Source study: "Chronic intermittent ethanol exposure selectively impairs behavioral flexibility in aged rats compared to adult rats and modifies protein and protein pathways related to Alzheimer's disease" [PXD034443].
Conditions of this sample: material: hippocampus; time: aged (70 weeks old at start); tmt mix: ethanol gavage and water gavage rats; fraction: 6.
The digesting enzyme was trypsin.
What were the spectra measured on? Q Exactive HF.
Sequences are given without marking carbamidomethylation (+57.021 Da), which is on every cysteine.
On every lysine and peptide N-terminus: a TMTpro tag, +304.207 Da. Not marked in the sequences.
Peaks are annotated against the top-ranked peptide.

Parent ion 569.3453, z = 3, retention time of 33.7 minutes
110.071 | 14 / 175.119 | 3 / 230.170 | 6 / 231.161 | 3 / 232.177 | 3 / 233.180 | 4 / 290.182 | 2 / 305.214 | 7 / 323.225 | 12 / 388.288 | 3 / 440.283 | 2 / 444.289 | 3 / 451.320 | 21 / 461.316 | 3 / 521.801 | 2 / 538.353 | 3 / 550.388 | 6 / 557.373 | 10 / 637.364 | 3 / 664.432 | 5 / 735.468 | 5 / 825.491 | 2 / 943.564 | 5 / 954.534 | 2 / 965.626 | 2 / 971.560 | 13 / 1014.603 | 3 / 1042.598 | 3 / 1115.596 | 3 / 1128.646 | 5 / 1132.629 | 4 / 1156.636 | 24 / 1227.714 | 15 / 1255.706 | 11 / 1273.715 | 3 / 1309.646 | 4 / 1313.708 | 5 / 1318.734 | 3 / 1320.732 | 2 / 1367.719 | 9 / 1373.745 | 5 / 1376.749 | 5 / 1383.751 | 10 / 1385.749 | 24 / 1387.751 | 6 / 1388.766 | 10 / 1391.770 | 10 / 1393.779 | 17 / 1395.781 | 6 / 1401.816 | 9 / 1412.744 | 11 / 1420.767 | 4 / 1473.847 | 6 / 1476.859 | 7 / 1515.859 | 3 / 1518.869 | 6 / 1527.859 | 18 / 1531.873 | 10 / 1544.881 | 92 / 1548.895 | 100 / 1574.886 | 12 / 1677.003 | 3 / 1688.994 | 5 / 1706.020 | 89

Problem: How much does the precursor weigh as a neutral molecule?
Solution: Take the m/z, subtract 1.00728, multiply what remains by 3, and you get 1705.014 Da.

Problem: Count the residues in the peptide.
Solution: 10 residues in total.

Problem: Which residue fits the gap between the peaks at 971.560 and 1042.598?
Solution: The gap comes to 71.038. The residue that fits is alanine (A), residue mass 71.037.

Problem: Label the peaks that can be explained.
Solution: 451.32: y1 +K, 550.39: y2 +V, 664.43: y3 +N, 735.47: y4 +A, 1132.63: y8, 461.32: b1 +R, 231.16: b1²⁺, 971.56: b6, 1042.60: b7 +A, 521.80: b7²⁺, 1156.64: b8 +N, 1255.71: b9 +V, 1115.60: y8-NH3, 557.37: b2-NH3, 825.49: b5-NH3, 954.53: b6-NH3, 943.56: a6, 1014.60: a7, 1128.65: a8, 1227.71: a9, 1706.02: prec, 305.21: whole tag

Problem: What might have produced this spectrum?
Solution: RIPNGEANVK
Estimated probability: 0.99

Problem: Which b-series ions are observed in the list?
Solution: b1, b6, b7, b8 and b9.